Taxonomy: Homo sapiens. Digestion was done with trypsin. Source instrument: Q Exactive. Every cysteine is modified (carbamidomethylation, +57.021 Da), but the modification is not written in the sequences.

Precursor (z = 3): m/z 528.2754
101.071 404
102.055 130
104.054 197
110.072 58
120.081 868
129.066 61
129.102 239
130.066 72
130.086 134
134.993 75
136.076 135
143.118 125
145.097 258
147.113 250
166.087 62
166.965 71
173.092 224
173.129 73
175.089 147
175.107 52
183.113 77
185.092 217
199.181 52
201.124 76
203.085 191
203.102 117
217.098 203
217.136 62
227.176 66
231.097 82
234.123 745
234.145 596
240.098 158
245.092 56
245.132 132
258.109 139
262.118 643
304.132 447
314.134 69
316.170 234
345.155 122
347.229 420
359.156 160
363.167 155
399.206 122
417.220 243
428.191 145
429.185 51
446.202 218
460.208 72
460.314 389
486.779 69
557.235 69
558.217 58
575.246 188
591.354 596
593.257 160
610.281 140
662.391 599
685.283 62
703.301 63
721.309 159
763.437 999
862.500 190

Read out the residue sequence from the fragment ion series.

The precursor, m/z 528.2754 with charge state 3+, has neutral mass 1581.804 Da.

y ions read from the C-terminal end; the starting point is water plus a proton (19.018):
y1 147.113: +128.095 = K
y2 234.145: +87.032 = S
y3 347.229: +113.084 = L/I
y4 460.314: +113.085 = L/I
y5 591.354: +131.040 = M
y6 662.391: +71.037 = A
y7 763.437: +101.046 = T
y8 862.500: +99.063 = V
Remainder from the last y ion to MH+: 720.31 = an unresolved gap

Here is the b series, read from the N-terminus and starting from a proton (1.007):
b2 262.118: +261.111 = a gap, perhaps F + N
b3 363.167: +101.049 = T
b5 593.257: +230.090 = a gap, perhaps E + T, or M + V
b6 721.309: +128.052 = Q

What the steps support is <gap 261.111>T<gap 230.090>QVTAMLLSK; they leave the rest open. I and L are not distinguished.

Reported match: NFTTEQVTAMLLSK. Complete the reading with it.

NF weighs 261.111, for the gap of 261.111.
TE weighs 230.090, for the gap of 230.090.
Its calculated mass is 1581.807 Da, and the precursor gives 1581.804.

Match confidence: high
Fragment matches: 147.11: y1; 234.15: y2; 347.23: y3; 460.31: y4; 591.35: y5; 662.39: y6; 763.44: y7; 862.50: y8; 262.12: b2; 363.17: b3; 593.26: b5; 721.31: b6; 129.10: y1-H2O; 130.09: y1-NH3; 486.78: y9-H2O++; 245.09: b2-NH3; 345.16: b3-H2O; 446.20: b4-H2O; 575.25: b5-H2O; 703.30: b6-H2O; 234.12: a2; 145.10: int(TA-CO); 173.09: int(TA); 173.13: int(VT-CO); 175.09: int(AM-CO); 175.11: int(TT-CO); 183.11: int(VT-H2O); 185.09: int(TT-H2O); 199.18: int(LL-CO); 201.12: int(VT); 203.09: int(AM); 203.10: int(TT); 217.14: int(ML-CO); 227.18: int(LL); 231.10: int(TE); 240.10: int(EQ-H2O); 245.13: int(ML); 258.11: int(EQ); 304.13: int(TAM); 316.17: int(AML); 359.16: int(TEQ); 417.22: int(TAML); 101.07: immonium Q; 102.06: immonium E; 104.05: immonium M; 120.08: immonium F